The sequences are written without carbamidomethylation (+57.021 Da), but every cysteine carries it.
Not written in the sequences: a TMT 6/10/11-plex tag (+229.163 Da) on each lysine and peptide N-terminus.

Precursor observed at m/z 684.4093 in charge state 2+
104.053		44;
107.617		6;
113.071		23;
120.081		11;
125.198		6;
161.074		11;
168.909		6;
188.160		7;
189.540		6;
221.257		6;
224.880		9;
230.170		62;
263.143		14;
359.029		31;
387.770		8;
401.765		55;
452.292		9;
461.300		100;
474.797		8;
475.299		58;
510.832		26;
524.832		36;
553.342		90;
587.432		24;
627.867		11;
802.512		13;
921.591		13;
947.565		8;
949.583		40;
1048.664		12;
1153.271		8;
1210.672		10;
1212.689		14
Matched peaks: 263.143 (y2 +ML); 587.432 (b1 +K); 802.512 (b3 +QS); 949.583 (b4 +F); 475.299 (b4(2+)); 1048.664 (b5 +V); 524.832 (b5(2+)); 553.342 (b6(2+) +G); 921.591 (a4); 104.053 (Imm-M); 120.081 (Imm-F); 230.170 (whole tag)
First choice: KQSFVGML (0.95)
Elemental formula: C57[13C]8H108N12[15N]2O15S
Calculated monoisotopic mass: 1366.8048 Da
Error: -0.6 ppm
Share of listed intensity explained: 53%
Bond coverage: 5 of 7
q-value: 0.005
Measured neutral mass: 1366.804 Da
Cleavage: one end was not made by the enzyme

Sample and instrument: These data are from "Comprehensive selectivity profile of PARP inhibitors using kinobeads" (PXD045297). Sample organism: Homo sapiens. Sample details: material: lysate mix of HEK293, K-562, HepG2 cells and placenta; method: kinobeads pull-down, TMT labelled. The digestion used trypsin.